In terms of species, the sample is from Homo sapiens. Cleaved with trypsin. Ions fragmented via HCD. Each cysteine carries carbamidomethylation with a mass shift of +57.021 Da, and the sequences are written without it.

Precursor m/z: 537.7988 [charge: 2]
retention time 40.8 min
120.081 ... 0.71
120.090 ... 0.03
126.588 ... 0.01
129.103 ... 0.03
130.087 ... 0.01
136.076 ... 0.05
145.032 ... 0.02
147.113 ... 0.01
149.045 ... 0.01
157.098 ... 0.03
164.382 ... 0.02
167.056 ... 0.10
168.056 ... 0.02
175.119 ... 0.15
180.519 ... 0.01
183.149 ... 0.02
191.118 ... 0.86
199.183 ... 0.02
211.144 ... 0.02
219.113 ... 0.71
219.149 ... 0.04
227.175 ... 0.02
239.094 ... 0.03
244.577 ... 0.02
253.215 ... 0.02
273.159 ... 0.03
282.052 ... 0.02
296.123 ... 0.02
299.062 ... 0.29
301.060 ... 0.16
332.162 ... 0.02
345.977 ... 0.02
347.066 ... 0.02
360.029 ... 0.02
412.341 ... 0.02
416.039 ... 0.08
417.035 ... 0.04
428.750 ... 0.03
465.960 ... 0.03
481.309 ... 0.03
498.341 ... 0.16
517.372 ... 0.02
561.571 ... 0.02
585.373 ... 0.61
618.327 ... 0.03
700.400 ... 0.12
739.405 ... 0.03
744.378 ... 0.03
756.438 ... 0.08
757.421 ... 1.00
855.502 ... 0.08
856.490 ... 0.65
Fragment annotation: y1 +R at 175.119, y4 +PLL at 498.341, y5 +S at 585.373, y6 +N(deam) at 700.400, y7 +G at 757.421, y8 +V at 856.490, y8++ at 428.750, b2 +AF at 219.113, y7-H2O at 739.405, a2 at 191.118, internal-VG-CO at 129.103, internal-VG at 157.098, internal-PL-CO at 183.149, internal-LL-CO at 199.183, internal-PL at 211.144, internal-LL at 227.175, imm. F at 120.081
Proposed sequence: AFVGN(deam)SPLLR (confidence 99%)
Molecular formula: C49H79N13O14; Precursor error: -3.6 ppm; Matched intensity: 78%; Source protein: Zinc finger protein 19 (ZNF19, P17023); Protein positions: 281-290; Organism: Homo sapiens; Neutral mass: 1073.583 Da; Order not fixed by the main ion series: A1-F2, P7-L9